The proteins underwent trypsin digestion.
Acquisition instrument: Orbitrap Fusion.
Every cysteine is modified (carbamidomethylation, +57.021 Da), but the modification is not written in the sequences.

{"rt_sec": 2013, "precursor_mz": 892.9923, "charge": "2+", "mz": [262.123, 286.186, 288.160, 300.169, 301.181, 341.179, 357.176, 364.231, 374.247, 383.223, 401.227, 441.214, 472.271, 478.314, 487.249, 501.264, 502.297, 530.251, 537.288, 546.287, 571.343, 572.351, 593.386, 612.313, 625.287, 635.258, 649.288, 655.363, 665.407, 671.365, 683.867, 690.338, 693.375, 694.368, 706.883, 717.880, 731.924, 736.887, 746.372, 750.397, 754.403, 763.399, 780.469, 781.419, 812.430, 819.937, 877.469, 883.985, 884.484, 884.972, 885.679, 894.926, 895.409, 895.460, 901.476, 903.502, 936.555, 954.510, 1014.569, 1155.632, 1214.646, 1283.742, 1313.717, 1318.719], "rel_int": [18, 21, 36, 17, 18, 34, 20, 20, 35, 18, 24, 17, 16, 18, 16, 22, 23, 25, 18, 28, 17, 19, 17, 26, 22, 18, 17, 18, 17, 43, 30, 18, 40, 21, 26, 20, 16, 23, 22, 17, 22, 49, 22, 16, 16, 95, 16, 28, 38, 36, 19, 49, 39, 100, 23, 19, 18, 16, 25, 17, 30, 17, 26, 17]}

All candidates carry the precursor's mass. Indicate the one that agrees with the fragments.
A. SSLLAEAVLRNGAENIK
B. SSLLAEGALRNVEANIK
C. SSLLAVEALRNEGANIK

Select C (SSLLAVEALRNEGANIK).

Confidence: 99%
Peak identities: 819.937 = b16++; 763.399 = b15++; 884.484 = precursor-NH3++; 288.160 = b3+; 374.247 = y3+; 683.867 = y13-H2O++; 1214.646 = y11+; 883.985 = precursor-H2O++; 1313.717 = y12+; 1014.569 = y9+; 901.476 = y8+; 502.297 = y5+; 754.403 = b15-H2O++; 383.223 = b4-H2O+; 571.343 = b6+; 472.271 = b5+